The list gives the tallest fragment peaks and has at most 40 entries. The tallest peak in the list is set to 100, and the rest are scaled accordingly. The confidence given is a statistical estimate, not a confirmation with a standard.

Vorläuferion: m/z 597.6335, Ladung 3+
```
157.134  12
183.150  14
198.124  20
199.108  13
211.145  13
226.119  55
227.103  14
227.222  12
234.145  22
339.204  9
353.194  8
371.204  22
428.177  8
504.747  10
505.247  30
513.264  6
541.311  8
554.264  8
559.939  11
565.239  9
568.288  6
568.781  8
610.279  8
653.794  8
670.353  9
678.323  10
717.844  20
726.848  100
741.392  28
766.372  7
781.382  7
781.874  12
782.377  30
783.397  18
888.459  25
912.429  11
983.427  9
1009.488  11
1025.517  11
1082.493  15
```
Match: LPQPSDQHFAEAVHSK, probability 0.99
Calculated monoisotopic mass: 1789.8747 Da
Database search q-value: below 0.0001
Source protein: Unconventional myosin-VI (myo6b, A0A8M1N1X8)
Position in protein: 538-553
Species: Danio rerio
Precursor neutral mass: 1789.879 Da
Order not shown by the fragments: S5-Q7, A12-V13, S15-K16
Peak annotations:
726.848 y13(2+)
226.119 PQ internal
741.392 y7
888.459 y8
234.145 y2
371.204 y3
198.124 PQ-CO internal
717.844 y13-H2O(2+)
183.150 a2
211.145 b2
781.874 y14-H2O(2+)
1025.517 y9
559.939 y15(3+)
504.747 y9-NH3(2+)
678.323 y12(2+)
670.353 y6
565.239 PSDQH internal
339.204 b3
428.177 QPSD internal
568.781 y10-NH3(2+)
353.194 y3-H2O
541.311 y5
766.372 b7
568.288 y10-H2O(2+)
513.264 y9(2+)

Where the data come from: Taxon: Danio rerio. For digestion, trypsin was used. Fragmentation by HCD.